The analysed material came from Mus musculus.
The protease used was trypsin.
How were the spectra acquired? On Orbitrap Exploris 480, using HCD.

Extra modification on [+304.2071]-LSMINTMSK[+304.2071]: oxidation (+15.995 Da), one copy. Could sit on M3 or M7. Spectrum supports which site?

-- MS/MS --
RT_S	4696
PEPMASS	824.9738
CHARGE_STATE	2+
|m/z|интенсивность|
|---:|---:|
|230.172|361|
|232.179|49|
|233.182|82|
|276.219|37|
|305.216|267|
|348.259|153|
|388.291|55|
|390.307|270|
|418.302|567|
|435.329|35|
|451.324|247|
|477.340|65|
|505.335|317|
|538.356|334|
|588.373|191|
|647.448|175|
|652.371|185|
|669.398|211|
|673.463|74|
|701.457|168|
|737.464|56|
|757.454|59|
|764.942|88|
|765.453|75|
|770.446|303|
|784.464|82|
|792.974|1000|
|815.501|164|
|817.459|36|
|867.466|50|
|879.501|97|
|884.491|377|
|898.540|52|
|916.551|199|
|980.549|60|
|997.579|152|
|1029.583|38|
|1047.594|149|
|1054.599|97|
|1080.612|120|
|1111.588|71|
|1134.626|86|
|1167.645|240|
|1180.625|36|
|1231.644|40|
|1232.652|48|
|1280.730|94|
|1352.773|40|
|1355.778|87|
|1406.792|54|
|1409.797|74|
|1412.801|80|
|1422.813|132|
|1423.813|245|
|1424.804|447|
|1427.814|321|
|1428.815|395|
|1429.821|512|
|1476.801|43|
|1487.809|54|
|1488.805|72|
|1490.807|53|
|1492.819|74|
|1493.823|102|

The site turns out to be M3: [+304.2071]-LSM[+15.9949]INTMSK[+304.2071]. The modification must be on M3, not on M7, to fit y3 at 669.398, y4 at 770.446 and y5 at 884.491.

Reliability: 0.99
Peak assignments: precursor-CH4SO 2+ (792.974) | b1 (418.302) | y5 (884.491) | y2 (538.356) | b2 (505.335) | y4 (770.446) | a1 (390.307) | intact tag (305.216) | y1 (451.324) | y8-CH4SO (1167.645) | y3 (669.398) | b6-CH4SO (916.551) | b3-CH4SO (588.373) | b3 (652.371) | b4-CH4SO (701.457) | b5-CH4SO (815.501) | y6 (997.579) | b7-CH4SO (1047.594) | y7-CH4SO (1080.612) | b5 (879.501) | b8-CH4SO (1134.626) | b4 (765.453) | b7 (1111.588) | a2 (477.340) | b6 (980.549) | a4 (737.464) | y5-NH3 (867.466) | y8 isotope (1232.652) | y8 (1231.644)